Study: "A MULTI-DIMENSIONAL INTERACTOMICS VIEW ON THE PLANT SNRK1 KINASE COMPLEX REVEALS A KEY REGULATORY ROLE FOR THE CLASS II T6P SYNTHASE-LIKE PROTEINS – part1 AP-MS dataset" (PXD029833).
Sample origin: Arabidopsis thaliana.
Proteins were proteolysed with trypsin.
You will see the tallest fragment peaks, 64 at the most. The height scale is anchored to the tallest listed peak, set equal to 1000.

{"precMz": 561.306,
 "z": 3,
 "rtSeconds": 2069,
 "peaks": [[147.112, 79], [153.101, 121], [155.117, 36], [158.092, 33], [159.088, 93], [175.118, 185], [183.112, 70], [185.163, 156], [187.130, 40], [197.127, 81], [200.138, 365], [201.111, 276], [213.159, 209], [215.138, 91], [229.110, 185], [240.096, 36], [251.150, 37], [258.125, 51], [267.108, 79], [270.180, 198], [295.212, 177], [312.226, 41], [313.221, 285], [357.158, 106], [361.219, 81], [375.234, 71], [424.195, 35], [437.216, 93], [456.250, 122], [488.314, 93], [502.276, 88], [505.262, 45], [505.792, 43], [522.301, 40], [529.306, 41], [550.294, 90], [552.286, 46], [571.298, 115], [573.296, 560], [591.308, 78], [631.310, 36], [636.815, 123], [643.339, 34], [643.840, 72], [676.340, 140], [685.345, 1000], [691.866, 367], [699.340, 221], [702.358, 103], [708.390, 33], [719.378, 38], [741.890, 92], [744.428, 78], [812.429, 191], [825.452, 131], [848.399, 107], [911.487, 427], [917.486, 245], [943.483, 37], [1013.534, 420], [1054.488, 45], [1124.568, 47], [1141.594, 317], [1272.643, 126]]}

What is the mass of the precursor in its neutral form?
Taking the proton mass 1.00728 off the m/z and then multiplying by 3 gives 1680.896 Da.

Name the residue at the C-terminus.
R, that is, arginine.

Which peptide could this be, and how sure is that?
AKIPMQTSEHALTVR [firm, 99%]

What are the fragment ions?
175.118 y1 | 375.234 y3 | 488.314 y4 | 825.452 y7 | 1013.534 y9 | 1141.594 y10 | 571.298 y10++ | 1272.643 y11 | 636.815 y11++ | 685.345 y12++ | 741.890 y13++ | 200.138 b2 | 313.221 b3 | 158.092 y1-NH3 | 1124.568 y10-NH3 | 676.340 y12-H2O++ | 183.112 b2-NH3 | 295.212 b3-H2O | 197.127 b4-NH3++ | 215.138 int. LT | 267.108 int. EH | 357.158 int. PMQ

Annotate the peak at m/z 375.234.
The peak at m/z 375.234 is y3: the last 3 residues (TVR), charge 1+.

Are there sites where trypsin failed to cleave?
Missed cleavage count: 1; located after K2.

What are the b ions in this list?
b2 and b3.

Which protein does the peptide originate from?
Cleavage and polyadenylation specificity factor subunit 1 (CPSF160, Q9FGR0), residues 1101 to 1115; number of other genes with the same peptide: 3.